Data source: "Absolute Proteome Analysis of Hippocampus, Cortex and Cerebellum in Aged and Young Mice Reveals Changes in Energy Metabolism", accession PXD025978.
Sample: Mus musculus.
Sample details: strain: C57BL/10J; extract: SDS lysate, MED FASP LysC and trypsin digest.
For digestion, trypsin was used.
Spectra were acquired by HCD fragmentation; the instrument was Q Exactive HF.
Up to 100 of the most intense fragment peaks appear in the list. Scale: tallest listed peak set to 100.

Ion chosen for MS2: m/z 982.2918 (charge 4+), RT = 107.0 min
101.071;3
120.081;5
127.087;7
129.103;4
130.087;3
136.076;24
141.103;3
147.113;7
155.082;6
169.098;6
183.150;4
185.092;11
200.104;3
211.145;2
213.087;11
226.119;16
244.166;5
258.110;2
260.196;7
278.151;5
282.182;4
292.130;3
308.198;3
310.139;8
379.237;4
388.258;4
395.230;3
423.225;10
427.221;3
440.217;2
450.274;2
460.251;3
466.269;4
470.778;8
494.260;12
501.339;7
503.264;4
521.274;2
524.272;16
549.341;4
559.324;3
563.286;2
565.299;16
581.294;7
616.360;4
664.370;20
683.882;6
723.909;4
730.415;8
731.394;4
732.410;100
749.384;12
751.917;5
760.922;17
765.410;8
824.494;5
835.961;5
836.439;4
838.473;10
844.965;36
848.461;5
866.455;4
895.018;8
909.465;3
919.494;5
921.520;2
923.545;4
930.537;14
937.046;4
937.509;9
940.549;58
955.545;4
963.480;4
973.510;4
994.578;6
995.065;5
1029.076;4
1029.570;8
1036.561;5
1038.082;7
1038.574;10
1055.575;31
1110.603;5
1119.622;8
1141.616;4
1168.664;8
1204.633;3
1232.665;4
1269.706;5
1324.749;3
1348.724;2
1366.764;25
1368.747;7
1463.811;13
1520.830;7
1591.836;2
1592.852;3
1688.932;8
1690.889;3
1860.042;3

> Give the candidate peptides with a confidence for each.
#1 DPPLAAVTTAVQELLRLAQSYPAGPPTLDPINDLQLK | confident

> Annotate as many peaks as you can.
101.071: imm Q, 127.087: internal GP-CO, 129.103: y(1)-H2O, 130.087: y(1)-NH3, 136.076: imm Y, 141.103: internal PA-CO, 147.113: y(1), 155.082: internal GP, 169.098: internal PA, 183.150: internal PL-CO, 185.092: a(2), 200.104: internal AQ, 211.145: internal PL, 213.087: b(2), 226.119: internal PAG, 258.110: internal QE, 260.196: y(2), 282.182: internal PLA, 292.130: b(3)-H2O, 308.198: internal PPL, 310.139: b(3), 379.237: internal PPLA, 388.258: y(3), 395.230: a(4), 423.225: b(4), 427.221: internal PTLD, 440.217: internal DPIN, 450.274: internal PPLAA, 466.269: a(5), 470.778: y(8)^2+, 494.260: b(5), 501.339: y(4), 521.274: internal PAGPPT, 524.272: internal PPTLD, 549.341: internal PPLAAV, 565.299: b(6), 616.360: y(5), 664.370: b(7), 683.882: y(12)^2+, 723.909: y(13)-NH3^2+, 730.415: y(6), 732.410: y(13)^2+, 751.917: y(14)-H2O^2+, 760.922: y(14)^2+, 765.410: b(8), 835.961: y(16)-H2O^2+, 836.439: y(16)-NH3^2+, 838.473: b(16)^2+, 844.965: y(16)^2+, 848.461: b(9)-H2O, 866.455: b(9), 895.018: b(17)^2+, 919.494: b(10)-H2O, 921.520: y(25)^3+, 930.537: b(18)^2+, 937.509: b(10), 940.549: y(8), 994.578: b(19)^2+, 1029.076: b(20)-H2O^2+, 1029.570: b(20)-NH3^2+, 1036.561: b(11), 1038.082: b(20)^2+, 1038.574: b(20)^2+ isotope, 1055.575: y(9), 1110.603: b(21)-H2O^2+, 1119.622: b(21)^2+, 1168.664: y(10), 1269.706: y(11), 1366.764: y(12), 1463.811: y(13), 1520.830: y(14), 1688.932: y(16), 1860.042: b(18)